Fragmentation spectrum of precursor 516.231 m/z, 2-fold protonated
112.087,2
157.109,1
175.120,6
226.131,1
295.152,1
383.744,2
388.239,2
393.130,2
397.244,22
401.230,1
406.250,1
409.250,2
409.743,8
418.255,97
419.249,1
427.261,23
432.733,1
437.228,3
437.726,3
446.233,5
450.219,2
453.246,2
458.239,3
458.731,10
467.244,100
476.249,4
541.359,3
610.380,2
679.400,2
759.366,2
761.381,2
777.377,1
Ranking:
- RS[+79.9663]PRIS[+79.9663]R - 0.99
Modified residues: phosphorylation on S2 and phosphorylation on S6
Calculated mass: 1030.4474 Da
Intensity explained: 37%
Annotation:
* 112.087 = immonium R-NH3
* 157.109 = y1-H2O
* 175.120 = y1
* 226.131 = b2-H3PO4
* 467.244 = precursor-H3PO4++
* 610.380 = y5-H3PO4
* 759.366 = b6-H3PO4
* 777.377 = y6-H3PO4

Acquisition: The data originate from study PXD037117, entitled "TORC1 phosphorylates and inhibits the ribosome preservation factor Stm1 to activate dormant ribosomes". Species listed for the study: Saccharomyces cerevisiae and Homo sapiens. Sample conditions: extract: phosphopeptides (Fe(III)-IMAC enrichment). Measurements were performed with Orbitrap Fusion Lumos as the instrument.